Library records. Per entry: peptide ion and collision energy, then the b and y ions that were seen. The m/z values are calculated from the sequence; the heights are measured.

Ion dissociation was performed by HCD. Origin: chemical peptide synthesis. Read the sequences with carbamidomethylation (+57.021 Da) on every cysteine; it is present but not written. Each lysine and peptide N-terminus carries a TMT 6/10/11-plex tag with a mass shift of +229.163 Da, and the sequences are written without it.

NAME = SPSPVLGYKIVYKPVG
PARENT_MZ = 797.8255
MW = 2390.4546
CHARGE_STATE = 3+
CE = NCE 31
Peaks
272.160 151 y3
317.202 1000 b1
501.287 170 b3
629.418 245 y4
681.450 170 y8^2
694.421 642 b9^2
697.408 151 b5
750.963 510 b10^2
762.981 113 y9^2
791.492 359 y10^2
792.482 623 y5
800.497 529 b11^2
810.492 132 b6
848.034 151 y11^2
867.514 57 b7
882.029 170 b12^2
891.550 245 y6
946.095 226 y13^2
989.611 38 y14^2
1004.634 151 y7
1038.137 717 y15^2
1060.658 57 b13^2
1109.184 38 b14^2
END

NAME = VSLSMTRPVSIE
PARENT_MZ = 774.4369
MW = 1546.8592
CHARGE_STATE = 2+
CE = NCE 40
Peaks
148.060 200 y1
261.145 120 y2
329.239 940 b1
348.177 70 y3
416.271 750 b2
447.245 30 y4
502.792 260 b7^2
529.355 520 b3
544.298 340 y5
600.852 90 b9^2
616.387 1000 b4
644.368 210 b10^2
700.399 160 y6
700.910 70 b11^2
747.427 680 b5
801.446 170 y7
848.475 360 b6
932.487 120 y8
1019.519 270 y9
1132.603 170 y10
1219.635 670 y11
END

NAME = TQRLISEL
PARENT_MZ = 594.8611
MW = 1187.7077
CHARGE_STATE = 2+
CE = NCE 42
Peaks
132.102 529 y1
261.145 59 y2
331.218 1000 b1
348.177 176 y3
364.734 588 b4^2
421.276 412 b5^2
459.276 882 b2
461.261 118 y4
464.793 412 b6^2
529.314 765 b7^2
574.345 176 y5
615.378 176 b3
728.462 118 b4
730.446 118 y6
841.546 59 b5
858.504 235 y7
END